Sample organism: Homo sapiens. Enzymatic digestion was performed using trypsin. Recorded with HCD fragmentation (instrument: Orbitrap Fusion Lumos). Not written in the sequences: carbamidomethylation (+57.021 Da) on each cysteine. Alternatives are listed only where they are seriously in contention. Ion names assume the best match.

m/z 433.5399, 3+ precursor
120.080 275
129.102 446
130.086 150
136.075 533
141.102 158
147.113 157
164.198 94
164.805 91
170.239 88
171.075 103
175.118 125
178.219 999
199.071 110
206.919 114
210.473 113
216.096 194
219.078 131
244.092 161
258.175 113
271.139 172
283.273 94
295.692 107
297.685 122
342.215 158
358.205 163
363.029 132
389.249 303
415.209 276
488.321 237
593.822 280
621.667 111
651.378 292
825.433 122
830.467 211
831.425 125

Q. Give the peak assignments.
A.
m/z 147.113: y1 +K
m/z 389.249: y2 +K[GG]
m/z 488.321: y3 +V
m/z 651.378: y4 +Y
m/z 244.092: b2 +NE
m/z 129.102: y1-H2O
m/z 130.086: y1-NH3
m/z 216.096: a2
m/z 136.075: immonium Y

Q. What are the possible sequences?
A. NEDMSAYVK[GG]K
Chance of being right: 99%

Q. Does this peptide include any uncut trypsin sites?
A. None were missed.